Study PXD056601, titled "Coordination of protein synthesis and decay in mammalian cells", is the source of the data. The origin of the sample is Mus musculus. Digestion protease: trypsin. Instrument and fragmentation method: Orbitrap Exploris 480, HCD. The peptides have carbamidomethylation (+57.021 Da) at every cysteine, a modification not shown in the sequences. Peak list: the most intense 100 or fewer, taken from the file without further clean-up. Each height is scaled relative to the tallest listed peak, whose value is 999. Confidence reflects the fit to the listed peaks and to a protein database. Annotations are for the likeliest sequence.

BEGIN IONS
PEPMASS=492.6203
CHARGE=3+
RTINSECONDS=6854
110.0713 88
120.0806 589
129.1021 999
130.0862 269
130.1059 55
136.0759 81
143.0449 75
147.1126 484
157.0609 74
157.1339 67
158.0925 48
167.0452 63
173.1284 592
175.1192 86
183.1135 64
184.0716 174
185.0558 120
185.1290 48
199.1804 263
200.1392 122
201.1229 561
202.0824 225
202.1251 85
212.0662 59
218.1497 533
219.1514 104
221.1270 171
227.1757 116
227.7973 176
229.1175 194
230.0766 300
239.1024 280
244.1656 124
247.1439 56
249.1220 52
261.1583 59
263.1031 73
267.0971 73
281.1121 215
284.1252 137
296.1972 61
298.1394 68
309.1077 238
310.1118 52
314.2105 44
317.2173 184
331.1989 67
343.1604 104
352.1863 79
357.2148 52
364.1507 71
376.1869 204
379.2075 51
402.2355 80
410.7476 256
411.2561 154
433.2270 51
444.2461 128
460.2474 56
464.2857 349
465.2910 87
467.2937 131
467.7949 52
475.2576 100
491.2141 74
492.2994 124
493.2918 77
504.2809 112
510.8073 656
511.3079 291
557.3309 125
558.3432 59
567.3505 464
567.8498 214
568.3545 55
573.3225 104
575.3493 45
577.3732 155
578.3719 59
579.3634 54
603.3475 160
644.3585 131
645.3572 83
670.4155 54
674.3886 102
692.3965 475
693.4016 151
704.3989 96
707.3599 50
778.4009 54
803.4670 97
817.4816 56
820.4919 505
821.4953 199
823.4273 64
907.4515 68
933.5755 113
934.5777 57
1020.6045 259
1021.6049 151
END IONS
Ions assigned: 147.1126 y1; 218.1497 y2; 317.2173 y3; 464.2857 y4; 577.3732 y5; 692.3965 y6; 820.4919 y7; 410.7476 y7^2; 933.5755 y8; 467.2937 y8^2; 1020.6045 y9; 510.8073 y9^2; 567.3505 y10^2; 230.0766 b2; 343.1604 b3; 129.1021 y1-H2O; 130.0862 y1-NH3; 200.1392 y2-H2O; 201.1229 y2-NH3; 674.3886 y6-H2O; 803.4670 y7-NH3; 402.2355 y7-NH3^2; 558.3432 y10-H2O^2; 212.0662 b2-H2O; 202.0824 a2; 199.1804 int. LI-CO; 227.1757 int. LI; 229.1175 int. DL; 247.1439 int. FV; 261.1583 int. IF; 357.2148 int. IKD; 376.1869 int. DIF; 444.2461 int. SIKD; 475.2576 int. DIFV; 504.2809 int. KDIF; 120.0806 imm F; 130.1059 y1-H2O M+1; 202.1251 y2-NH3 M+1; 219.1514 y2 M+1; 465.2910 y4 M+1; 467.7949 y8^2 M+1; 511.3079 y9^2 M+1; 567.8498 y10^2 M+1; 568.3545 y10^2 M+2; 578.3719 y5 M+1; 693.4016 y6 M+1; 821.4953 y7 M+1; 934.5777 y8 M+1; 1021.6049 y9 M+1
Shortlist: {"NDLISIKDIFVAK": "99%"}
Calculated monoisotopic mass: 1474.8395 Da
Error: -0.3 ppm
Intensity explained: 67%
Cleavages seen: 11 of 12
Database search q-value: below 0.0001
Source protein: Protein Noxp20 (Fam114a1, Q9D281)
Organism: Mus musculus
Order taken from the database: N1-D2